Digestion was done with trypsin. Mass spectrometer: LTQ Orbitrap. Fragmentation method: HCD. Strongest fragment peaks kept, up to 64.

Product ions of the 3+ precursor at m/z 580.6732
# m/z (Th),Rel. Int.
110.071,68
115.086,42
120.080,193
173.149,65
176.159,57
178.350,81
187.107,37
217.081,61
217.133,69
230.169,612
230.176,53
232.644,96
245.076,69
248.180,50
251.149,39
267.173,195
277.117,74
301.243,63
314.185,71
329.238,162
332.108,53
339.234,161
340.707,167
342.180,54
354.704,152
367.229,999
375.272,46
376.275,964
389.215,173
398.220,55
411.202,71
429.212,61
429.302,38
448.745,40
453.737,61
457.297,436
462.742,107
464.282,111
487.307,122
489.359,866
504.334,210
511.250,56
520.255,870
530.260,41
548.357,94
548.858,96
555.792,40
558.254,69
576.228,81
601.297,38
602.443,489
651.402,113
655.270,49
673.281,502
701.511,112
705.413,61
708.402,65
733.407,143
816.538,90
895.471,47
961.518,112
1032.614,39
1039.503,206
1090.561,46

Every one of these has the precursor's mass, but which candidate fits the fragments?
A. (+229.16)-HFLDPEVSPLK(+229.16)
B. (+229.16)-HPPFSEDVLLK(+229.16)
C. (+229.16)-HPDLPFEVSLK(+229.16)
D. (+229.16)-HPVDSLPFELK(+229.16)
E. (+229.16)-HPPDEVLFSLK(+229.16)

B
b and y ion matches: 3 for A, 15 for B, 5 for C, 5 for D and 5 for E.

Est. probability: 99%
Assignments: [(110.071, "imm. H"), (120.080, "imm. F"), (217.081, "int SE"), (230.169, "whole tag"), (232.644, "b2^2+"), (245.076, "int ED"), (332.108, "int SED"), (339.234, "a1"), (342.180, "int PPF"), (354.704, "b4^2+"), (367.229, "b1"), (376.275, "y1"), (389.215, "b5-H2O^2+"), (398.220, "b5^2+"), (429.212, "int PPFS"), (453.737, "b6-H2O^2+"), (462.742, "b6^2+"), (464.282, "b2"), (489.359, "y2"), (511.250, "b7-H2O^2+"), (520.255, "b7^2+"), (558.254, "int PPFSE"), (576.228, "int PFSED"), (602.443, "y3"), (673.281, "int PPFSED"), (701.511, "y4"), (708.402, "b4"), (816.538, "y5"), (1032.614, "y7"), (1039.503, "b7")]